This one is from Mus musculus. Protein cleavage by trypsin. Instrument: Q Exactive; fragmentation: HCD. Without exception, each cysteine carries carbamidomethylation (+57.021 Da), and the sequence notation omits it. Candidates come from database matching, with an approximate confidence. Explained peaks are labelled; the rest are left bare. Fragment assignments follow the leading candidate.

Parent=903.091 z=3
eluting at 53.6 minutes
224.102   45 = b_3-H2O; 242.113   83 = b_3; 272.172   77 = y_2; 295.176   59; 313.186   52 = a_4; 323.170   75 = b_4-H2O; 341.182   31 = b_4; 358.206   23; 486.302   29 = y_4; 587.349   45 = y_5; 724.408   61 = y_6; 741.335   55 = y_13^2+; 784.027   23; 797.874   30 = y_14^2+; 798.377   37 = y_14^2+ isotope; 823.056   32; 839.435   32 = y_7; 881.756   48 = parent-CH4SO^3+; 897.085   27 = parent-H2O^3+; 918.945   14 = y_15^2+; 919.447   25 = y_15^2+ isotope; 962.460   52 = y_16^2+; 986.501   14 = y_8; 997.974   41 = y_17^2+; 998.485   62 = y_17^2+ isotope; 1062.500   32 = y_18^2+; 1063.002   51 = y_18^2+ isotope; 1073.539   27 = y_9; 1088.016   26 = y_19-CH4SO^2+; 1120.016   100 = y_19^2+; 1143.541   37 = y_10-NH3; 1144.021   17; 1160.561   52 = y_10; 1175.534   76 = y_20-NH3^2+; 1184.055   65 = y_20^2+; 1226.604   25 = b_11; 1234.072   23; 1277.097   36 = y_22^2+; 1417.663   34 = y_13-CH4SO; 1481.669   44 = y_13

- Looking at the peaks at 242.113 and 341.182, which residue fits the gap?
  Here the gap is 99.069, a match for valine (V) with its residue mass of 99.068.

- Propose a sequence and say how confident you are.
    GPSVQDEASK[GG]LSSM[Oxidation]SSFDHTTLPR (99%)

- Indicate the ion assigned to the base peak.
  The ion observed at m/z 1120.016 is y_19^2+. It represents the last 19 residues (DEASKLSSMSSFDHTTLPR), charge 2+.